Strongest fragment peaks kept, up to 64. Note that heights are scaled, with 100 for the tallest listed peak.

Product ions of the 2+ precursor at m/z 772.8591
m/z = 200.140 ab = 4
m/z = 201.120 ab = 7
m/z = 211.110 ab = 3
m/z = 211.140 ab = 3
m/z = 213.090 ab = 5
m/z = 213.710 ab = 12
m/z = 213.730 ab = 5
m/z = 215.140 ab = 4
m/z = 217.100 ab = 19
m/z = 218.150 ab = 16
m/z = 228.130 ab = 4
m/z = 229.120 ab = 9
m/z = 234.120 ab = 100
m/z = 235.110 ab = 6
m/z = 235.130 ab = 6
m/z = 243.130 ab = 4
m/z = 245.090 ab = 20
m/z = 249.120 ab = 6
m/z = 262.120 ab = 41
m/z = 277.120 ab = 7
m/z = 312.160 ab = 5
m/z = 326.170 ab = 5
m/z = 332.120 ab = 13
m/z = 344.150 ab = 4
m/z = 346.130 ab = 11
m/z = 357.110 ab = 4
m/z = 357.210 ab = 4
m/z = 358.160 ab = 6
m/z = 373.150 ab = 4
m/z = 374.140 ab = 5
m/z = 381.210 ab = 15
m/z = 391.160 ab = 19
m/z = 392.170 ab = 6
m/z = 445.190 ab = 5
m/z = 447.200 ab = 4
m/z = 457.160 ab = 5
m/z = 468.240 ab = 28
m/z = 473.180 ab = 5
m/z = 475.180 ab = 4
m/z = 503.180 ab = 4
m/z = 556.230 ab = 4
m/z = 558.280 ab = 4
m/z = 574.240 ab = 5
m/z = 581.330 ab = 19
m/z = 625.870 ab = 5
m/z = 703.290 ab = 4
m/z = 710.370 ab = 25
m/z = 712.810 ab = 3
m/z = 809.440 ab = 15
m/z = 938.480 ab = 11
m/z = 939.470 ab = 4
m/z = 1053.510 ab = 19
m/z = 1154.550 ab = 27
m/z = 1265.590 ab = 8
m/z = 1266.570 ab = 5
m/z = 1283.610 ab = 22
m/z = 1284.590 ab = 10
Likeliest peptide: NFETDEVELSYAK
Confidence: 0.99
Modifications: none; Chemical formula: C68H101N15O26; Calculated mass: 1543.7042 Da; Backbone bonds with an ion: 10 of 12; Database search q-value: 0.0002; Source protein: Heterogeneous nuclear ribonucleoprotein U (Hnrnpu, Q6IMY8); Organism: Rattus norvegicus; Neutral mass: 1543.704 Da
Assigned peaks: 200.140 y2-H2O | 201.120 y2-NH3 | 218.150 y2 | 229.120 EV internal | 234.120 a2 | 245.090 b2-NH3 | 262.120 b2 | 277.120 FE internal | 358.160 EVE internal | 373.150 b3-H2O | 374.140 b3-NH3 | 381.210 y3 | 391.160 b3 | 445.190 TDEV internal | 468.240 y4 | 475.180 b4-NH3 | 581.330 y5 | 710.370 y6 | 809.440 y7 | 938.480 y8 | 1053.510 y9 | 1154.550 y10 | 1265.590 y11-H2O | 1266.570 y11-NH3 | 1283.610 y11

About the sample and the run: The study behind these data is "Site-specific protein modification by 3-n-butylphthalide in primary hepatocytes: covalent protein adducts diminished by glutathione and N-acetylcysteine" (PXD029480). The biological source of the sample is Rattus norvegicus. Proteolytic enzyme: trypsin. Measurements were performed with Q Exactive HF-X as the instrument.